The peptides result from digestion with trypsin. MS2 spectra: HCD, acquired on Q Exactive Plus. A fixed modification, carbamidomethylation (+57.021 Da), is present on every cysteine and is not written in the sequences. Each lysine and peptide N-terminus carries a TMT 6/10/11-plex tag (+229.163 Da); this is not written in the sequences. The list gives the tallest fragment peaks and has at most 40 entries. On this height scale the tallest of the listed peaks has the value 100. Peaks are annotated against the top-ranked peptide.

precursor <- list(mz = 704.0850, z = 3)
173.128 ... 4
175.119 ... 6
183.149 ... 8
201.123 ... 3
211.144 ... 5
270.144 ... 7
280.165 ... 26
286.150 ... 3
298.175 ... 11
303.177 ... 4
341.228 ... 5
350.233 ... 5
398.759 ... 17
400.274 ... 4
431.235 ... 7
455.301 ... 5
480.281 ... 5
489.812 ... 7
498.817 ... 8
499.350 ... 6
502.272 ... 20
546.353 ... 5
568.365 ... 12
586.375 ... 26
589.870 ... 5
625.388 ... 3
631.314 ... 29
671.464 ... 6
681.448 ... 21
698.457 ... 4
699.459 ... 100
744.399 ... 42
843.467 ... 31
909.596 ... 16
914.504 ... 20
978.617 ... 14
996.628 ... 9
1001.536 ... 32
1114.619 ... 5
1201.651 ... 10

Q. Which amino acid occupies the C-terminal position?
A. Arginine [R].

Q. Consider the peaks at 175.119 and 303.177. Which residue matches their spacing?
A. gap=128.058; residue=glutamine (Q); residue mass=128.059

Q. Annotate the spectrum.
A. {"175.119": "y1", "303.177": "y2", "431.235": "y3", "502.272": "y4", "631.314": "y5", "744.399": "y6", "843.467": "y7", "914.504": "y8", "1001.536": "y9", "1114.619": "y10", "1201.651": "y11", "400.274": "b2", "586.375": "b4", "699.459": "b5", "909.596": "b7", "996.628": "b8", "286.150": "y2-NH3", "568.365": "b4-H2O", "681.448": "b5-H2O", "978.617": "b8-H2O", "671.464": "a5", "173.128": "internal-SL-CO", "183.149": "internal-LP-CO", "201.123": "internal-SL", "211.144": "internal-LP", "280.165": "internal-SLP-H2O", "298.175": "internal-SLP"}

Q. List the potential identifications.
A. AVVSLPISLSAVLEAQQR
Estimated confidence: 99%
Alternative assignments: nothing close

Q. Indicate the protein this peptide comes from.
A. Pyruvate dehydrogenase complex protein X component, mitochondrial (CTHT_0025050, G0S5Q0, Chaetomium thermophilum), residues 273 to 290.

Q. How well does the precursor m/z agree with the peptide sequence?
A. Using the theoretical m/z of 704.0860, one obtains an error of -1.4 ppm.

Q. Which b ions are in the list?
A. b2, b4, b5, b7 and b8.